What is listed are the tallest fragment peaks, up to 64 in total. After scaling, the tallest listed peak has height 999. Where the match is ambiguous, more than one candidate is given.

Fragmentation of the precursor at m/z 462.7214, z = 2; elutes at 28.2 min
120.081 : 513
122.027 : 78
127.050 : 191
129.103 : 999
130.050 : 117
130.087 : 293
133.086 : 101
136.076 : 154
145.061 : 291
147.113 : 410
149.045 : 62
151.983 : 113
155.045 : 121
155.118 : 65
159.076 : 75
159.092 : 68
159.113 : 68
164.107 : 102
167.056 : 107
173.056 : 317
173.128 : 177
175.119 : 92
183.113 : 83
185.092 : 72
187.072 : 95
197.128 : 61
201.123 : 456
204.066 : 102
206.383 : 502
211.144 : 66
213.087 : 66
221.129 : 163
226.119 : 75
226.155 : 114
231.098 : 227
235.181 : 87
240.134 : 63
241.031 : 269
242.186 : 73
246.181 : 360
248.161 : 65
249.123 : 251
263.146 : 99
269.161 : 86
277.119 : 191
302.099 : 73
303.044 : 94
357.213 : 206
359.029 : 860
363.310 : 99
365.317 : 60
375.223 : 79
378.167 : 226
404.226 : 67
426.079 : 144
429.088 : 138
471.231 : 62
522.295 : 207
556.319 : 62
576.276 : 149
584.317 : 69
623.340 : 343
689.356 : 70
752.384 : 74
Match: DGETFEVK
How sure: confident
Modifications: none
Elemental formula: C40H61N9O16
Share of listed intensity explained: 40%
Bonds covered: 6 of 7
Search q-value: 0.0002
Protein: Methanethiol oxidase (SELENBP1, Q13228)
Protein positions: 167-174
Measured neutral mass: 923.428 Da
Ion assignments:
120.081 : 513 "imm. F"
122.027 : 78 "n/a"
127.050 : 191 "n/a"
129.103 : 999 "y1-H2O"
130.050 : 117 "n/a"
130.087 : 293 "y1-NH3"
133.086 : 101 "n/a"
136.076 : 154 "n/a"
145.061 : 291 "a2"
147.113 : 410 "y1"
149.045 : 62 "n/a"
151.983 : 113 "n/a"
155.045 : 121 "b2-H2O"
155.118 : 65 "n/a"
159.076 : 75 "n/a"
159.092 : 68 "n/a"
159.113 : 68 "n/a"
164.107 : 102 "n/a"
167.056 : 107 "n/a"
173.056 : 317 "b2"
173.128 : 177 "n/a"
175.119 : 92 "n/a"
183.113 : 83 "n/a"
185.092 : 72 "n/a"
187.072 : 95 "n/a"
197.128 : 61 "n/a"
201.123 : 456 "n/a"
204.066 : 102 "n/a"
206.383 : 502 "n/a"
211.144 : 66 "n/a"
213.087 : 66 "n/a"
221.129 : 163 "n/a"
226.119 : 75 "n/a"
226.155 : 114 "n/a"
231.098 : 227 "n/a"
235.181 : 87 "n/a"
240.134 : 63 "n/a"
241.031 : 269 "n/a"
242.186 : 73 "n/a"
246.181 : 360 "y2"
248.161 : 65 "n/a"
249.123 : 251 "n/a"
263.146 : 99 "n/a"
269.161 : 86 "n/a"
277.119 : 191 "n/a"
302.099 : 73 "b3"
303.044 : 94 "n/a"
357.213 : 206 "y3-H2O"
359.029 : 860 "n/a"
363.310 : 99 "n/a"
365.317 : 60 "n/a"
375.223 : 79 "y3"
378.167 : 226 "internal ETF"
404.226 : 67 "n/a"
426.079 : 144 "n/a"
429.088 : 138 "n/a"
471.231 : 62 "n/a"
522.295 : 207 "y4"
556.319 : 62 "n/a"
576.276 : 149 "n/a"
584.317 : 69 "n/a"
623.340 : 343 "y5"
689.356 : 70 "n/a"
752.384 : 74 "y6"

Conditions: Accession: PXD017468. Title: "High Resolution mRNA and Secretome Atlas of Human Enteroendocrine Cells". Derived from Homo sapiens. The sample: material: organoid conditioned medium; treatment: forskolin; dose: 10 µM; time: 24 h secretion after 5 days differentiation; extract: 10 kDa filtrate, endogenous peptides. Peptides were produced with trypsin as the protease. MS2 spectra: HCD, acquired on Q Exactive HF.